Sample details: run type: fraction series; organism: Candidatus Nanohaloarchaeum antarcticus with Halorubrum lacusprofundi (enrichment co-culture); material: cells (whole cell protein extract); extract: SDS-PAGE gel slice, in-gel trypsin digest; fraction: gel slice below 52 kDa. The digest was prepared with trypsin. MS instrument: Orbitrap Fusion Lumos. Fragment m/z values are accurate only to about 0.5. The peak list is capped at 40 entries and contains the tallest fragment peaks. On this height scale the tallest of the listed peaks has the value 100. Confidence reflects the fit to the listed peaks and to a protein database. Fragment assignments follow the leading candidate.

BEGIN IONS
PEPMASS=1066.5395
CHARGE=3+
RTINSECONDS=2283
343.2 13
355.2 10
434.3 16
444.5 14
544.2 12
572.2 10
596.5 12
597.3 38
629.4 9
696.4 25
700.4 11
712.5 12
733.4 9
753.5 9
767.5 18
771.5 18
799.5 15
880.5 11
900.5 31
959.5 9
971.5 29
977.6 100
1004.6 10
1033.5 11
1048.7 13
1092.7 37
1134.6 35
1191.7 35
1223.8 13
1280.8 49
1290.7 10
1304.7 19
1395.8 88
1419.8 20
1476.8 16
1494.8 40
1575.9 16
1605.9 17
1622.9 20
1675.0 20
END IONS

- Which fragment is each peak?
  434.3 -> y4, 597.3 -> y5, 696.4 -> y6, 767.5 -> y7, 880.5 -> y8, 977.6 -> y9, 1092.7 -> y10, 1223.8 -> y11, 1280.8 -> y12, 1395.8 -> y13, 1494.8 -> y14, 1622.9 -> y15, 700.4 -> b7, 771.5 -> b8, 900.5 -> b9, 971.5 -> b10, 1134.6 -> b11, 1191.7 -> b12, 596.5 -> b12²⁺, 1304.7 -> b13, 1419.8 -> b14, 1575.9 -> b16, 959.5 -> b19²⁺, 1605.9 -> y15-NH3, 355.2 -> b4-H2O, 753.5 -> b8-H2O, 1476.8 -> b15 or y14-H2O

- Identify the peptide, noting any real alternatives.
  SATLAQKAEAYGIDGVQVDGMDPLAVYSVTK (confident, 99%)

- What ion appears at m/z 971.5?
  Peak m/z 971.5 -> b10: the first 10 residues (SATLAQKAEA), charge 1+.

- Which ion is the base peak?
  The identity of the m/z 977.6 peak is y9: the last 9 residues (PLAVYSVTK), charge 1+.

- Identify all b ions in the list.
  b7, b8, b9, b10, b11, b12, b13, b14, b16 and b19.